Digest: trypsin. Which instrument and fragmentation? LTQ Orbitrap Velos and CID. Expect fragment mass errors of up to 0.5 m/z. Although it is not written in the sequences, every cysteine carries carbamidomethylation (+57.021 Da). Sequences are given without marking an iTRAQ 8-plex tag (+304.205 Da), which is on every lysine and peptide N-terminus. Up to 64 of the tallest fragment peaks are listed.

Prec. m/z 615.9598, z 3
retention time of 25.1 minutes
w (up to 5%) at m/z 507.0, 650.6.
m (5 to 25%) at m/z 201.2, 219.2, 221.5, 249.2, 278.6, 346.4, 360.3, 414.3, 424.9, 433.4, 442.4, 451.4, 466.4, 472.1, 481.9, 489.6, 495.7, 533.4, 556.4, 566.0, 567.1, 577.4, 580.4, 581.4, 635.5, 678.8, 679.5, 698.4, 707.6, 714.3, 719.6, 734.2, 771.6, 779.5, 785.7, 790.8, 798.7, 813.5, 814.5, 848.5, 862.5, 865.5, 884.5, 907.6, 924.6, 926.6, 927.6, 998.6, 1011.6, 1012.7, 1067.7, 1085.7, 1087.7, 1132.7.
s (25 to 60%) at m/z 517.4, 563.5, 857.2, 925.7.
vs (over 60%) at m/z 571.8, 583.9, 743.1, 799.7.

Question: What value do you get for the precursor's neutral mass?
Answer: 1844.858 Da = 3 × (m/z − 1.00728).

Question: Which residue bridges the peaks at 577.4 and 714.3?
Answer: A gap of 136.9 fits histidine (H), residue mass 137.1.

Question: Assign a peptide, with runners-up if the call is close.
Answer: HGGYENAVHSGALDD (almost certain)

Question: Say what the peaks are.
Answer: 249.2 (y(2)) | 360.3 (b(4)^2) | 414.3 (a(1)) | 424.9 (b(5)^2) | 433.4 (y(4)) | 442.4 (b(1)) | 481.9 (b(6)^2) | 495.7 (b(12)^3) | 517.4 (b(7)^2) | 533.4 (b(13)^3) | 556.4 (b(3)) | 571.8 (b(14)^3) | 577.4 (y(6)) | 635.5 (b(9)^2) | 707.6 (b(11)^2) | 714.3 (y(7)) | 719.6 (b(4)) | 734.2 (b(12)-H2O^2) | 743.1 (b(12)^2) | 799.7 (b(13)^2) | 813.5 (y(8)) | 814.5 (y(8) iso1) | 848.5 (b(5)) | 857.2 (b(14)^2) | 884.5 (y(9)) | 998.6 (y(10)) | 1132.7 (b(8))